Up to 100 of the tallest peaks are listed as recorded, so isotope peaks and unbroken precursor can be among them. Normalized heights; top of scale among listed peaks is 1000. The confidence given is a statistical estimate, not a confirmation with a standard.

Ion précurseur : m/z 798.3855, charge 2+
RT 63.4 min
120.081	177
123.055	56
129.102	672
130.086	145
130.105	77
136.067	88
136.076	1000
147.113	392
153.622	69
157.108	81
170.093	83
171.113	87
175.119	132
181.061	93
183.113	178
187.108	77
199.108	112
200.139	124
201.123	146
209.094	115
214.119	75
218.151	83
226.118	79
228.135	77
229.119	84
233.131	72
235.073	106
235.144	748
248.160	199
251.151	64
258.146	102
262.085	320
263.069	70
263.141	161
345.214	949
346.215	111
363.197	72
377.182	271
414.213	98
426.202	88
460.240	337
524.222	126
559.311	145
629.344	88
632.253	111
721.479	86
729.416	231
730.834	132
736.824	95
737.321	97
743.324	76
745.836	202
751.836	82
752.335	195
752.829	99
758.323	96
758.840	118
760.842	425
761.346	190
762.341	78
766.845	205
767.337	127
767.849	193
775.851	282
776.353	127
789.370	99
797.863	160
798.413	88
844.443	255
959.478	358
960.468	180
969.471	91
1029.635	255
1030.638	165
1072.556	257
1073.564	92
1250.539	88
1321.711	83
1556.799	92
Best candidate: YVNM[Oxidation]IDN[Deamidated]GIVDPTK, 99%
Mods: oxidation on M4 and deamidation on N7
Chemical formula: C69H110N16O25S
Theoretical neutral mass: 1594.7549 Da
Matched intensity: 56%
Cleavages seen: 11 of 13
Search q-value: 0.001
Precursor neutral mass: 1594.756 Da
Stretches of unproven order: Y1-V2, G8-I9
What each peak is:
129.102 → y1-H2O
130.086 → y1-NH3
130.105 → y1-H2O M+1
136.076 → immonium Y
147.113 → y1
171.113 → internal-GI
199.108 → internal-PT
201.123 → internal-ID-CO
214.119 → internal-VN
229.119 → internal-ID
235.144 → a2
248.160 → y2
262.085 → internal-NM[Oxidation]
263.141 → b2
345.214 → y3
346.215 → y3 M+1
377.182 → b3
414.213 → y8-NH3^2
460.240 → y4
524.222 → b4
559.311 → y5
729.416 → y7
752.335 → b6
789.370 → parent-H2O^2
844.443 → y8
959.478 → y9
1072.556 → y10
1073.564 → y10 M+1

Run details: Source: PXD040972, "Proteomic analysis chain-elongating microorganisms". Conditions of this sample: organism: Clostridium kluyveri-dominated enrichment culture; material: cell pellet; medium: mineral medium. Digestion enzyme: trypsin. Instrument used: Q Exactive. Fragmentation used: HCD.